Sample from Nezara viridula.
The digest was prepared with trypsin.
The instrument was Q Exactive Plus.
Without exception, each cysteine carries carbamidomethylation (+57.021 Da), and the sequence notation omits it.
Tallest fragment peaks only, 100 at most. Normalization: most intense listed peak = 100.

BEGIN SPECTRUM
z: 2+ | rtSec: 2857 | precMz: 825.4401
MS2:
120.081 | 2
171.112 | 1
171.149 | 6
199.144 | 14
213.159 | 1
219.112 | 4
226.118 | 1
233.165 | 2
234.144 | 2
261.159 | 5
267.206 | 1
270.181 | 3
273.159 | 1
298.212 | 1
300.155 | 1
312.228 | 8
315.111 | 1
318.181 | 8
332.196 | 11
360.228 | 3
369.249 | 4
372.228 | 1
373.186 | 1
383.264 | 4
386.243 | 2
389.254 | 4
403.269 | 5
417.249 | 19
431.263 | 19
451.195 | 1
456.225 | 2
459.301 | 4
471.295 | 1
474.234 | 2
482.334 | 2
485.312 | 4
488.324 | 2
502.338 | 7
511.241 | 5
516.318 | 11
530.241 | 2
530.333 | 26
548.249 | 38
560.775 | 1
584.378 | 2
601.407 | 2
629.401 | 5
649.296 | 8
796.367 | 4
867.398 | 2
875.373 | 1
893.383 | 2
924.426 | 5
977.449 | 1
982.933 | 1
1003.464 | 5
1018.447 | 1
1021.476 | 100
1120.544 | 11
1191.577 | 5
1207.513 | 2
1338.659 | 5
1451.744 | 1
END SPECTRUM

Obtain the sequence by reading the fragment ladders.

Precursor m/z 825.4401, charge 2+, neutral mass 1648.866 Da.

y ladder, starting at 19.018 for water plus a proton, read from the C-terminus:
y2 234.144: +215.126 = perhaps K + S (order unknown)
y4 451.195: +217.051 = perhaps C(+57.02) + G (order unknown)
y5 548.249: +97.054 = P
y6 649.296: +101.047 = T
y7 796.367: +147.071 = F
y8 867.398: +71.031 = A
y9 924.426: +57.028 = G
y10 1021.476: +97.050 = P
y11 1120.544: +99.068 = V
y12 1191.577: +71.033 = A
y13 1338.659: +147.082 = F
y14 1451.744: +113.085 = L/I
From: last y ion; to: whole peptide (MH+); difference: 198.13 = possibly V + V

In the b series, reading runs from the N-terminus and begins at a proton (1.007):
b2 199.144: +198.137 = possibly V + V
b3 312.228: +113.084 = L/I
b5 530.333: +218.105 = perhaps A + F (order unknown)
b6 629.401: +99.068 = V

Reading, N- to C-terminus: [198.137]LFAVPGAFTP[217.051][215.126] (unresolved stretches are given as masses). I and L are not distinguished.

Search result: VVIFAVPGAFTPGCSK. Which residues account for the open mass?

The gap of 198.137 is VV, calculated 198.137.
The gap of 217.051 is GC[+57.0215], calculated 217.052.
The gap of 215.126 is SK, calculated 215.127.
Calculated mass 1648.865 Da; observed 1648.866 Da.

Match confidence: firm, 99%
Annotation: 120.08 imm. F, 171.11 AV internal, 171.15 a2, 199.14 b2, 213.16 VI internal, 219.11 FA internal, 226.12 PGA internal, 233.17 IF-CO internal, 234.14 y2, 261.16 IF internal, 312.23 b3, 315.11 PGC internal, 318.18 FAV internal, 332.20 IFA internal, 360.23 VIF internal, 373.19 PGAF internal, 431.26 VIFA internal, 451.20 y4, 474.23 PGAFT internal, 502.34 a5, 511.24 y10^2, 530.24 y5-H2O, 530.33 b5, 548.25 y5, 560.78 y11^2, 601.41 a6, 629.40 b6, 649.30 y6, 796.37 y7, 867.40 y8, 924.43 y9, 1003.46 y10-H2O, 1021.48 y10, 1120.54 y11, 1191.58 y12, 1338.66 y13, 1451.74 y14